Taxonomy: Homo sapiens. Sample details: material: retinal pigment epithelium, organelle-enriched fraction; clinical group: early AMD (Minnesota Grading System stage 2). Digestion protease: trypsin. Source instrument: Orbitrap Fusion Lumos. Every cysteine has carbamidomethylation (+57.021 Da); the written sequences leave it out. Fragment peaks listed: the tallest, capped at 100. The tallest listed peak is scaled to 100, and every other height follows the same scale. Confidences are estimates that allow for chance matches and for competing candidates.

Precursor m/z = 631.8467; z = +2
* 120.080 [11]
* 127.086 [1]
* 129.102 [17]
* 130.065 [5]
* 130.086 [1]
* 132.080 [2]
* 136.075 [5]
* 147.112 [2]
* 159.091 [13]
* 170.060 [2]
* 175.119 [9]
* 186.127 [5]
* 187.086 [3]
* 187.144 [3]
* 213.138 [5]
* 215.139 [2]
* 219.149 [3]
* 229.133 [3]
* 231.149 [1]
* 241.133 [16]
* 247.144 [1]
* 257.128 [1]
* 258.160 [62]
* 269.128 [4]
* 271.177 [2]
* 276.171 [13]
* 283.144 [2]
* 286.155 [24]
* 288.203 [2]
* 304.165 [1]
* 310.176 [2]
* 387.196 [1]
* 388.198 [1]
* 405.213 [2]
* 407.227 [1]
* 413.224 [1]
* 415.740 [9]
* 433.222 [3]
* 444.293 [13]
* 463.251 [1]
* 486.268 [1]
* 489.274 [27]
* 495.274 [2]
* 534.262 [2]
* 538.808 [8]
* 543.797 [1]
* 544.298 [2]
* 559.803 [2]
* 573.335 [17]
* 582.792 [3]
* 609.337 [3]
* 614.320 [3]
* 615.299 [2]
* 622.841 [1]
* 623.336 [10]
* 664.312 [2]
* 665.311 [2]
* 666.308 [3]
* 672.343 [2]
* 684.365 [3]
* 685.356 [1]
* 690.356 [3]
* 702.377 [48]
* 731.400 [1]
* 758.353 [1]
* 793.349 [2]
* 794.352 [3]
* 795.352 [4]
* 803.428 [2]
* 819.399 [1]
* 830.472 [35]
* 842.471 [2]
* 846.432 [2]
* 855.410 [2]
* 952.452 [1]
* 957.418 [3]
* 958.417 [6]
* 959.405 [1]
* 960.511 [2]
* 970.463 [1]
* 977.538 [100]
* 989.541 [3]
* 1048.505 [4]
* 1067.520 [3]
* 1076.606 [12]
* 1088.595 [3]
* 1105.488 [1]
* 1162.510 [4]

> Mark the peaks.
y1 = 175.119, y2 = 288.203, y4 = 444.293, y5 = 573.335, y6 = 702.377, y7 = 830.472, y7++ = 415.740, y8 = 977.538, y8++ = 489.274, y9 = 1076.606, y9++ = 538.808, b2 = 286.155, b3 = 433.222, b5 = 690.356, b6 = 819.399, y2-NH3 = 271.177, y6-H2O = 684.365, y6-NH3 = 685.356, y7-NH3++ = 407.227, y8-NH3 = 960.511, b5-H2O = 672.343, a2 = 258.160, p-H2O++ = 622.841, p-NH3++ = 623.336, int(VF-CO) = 219.149, int(VF) = 247.144, int(FK) = 276.171, int(FKE) = 405.213, immonium F = 120.080, immonium W = 159.091

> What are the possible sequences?
WVFKEEGVLR
Estimated confidence: 0.99

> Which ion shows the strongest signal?
That's y8 at m/z 977.538, in other words the last 8 residues (FKEEGVLR), charge 1+.

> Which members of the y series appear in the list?
y1, y2, y4, y5, y6, y7, y8 and y9.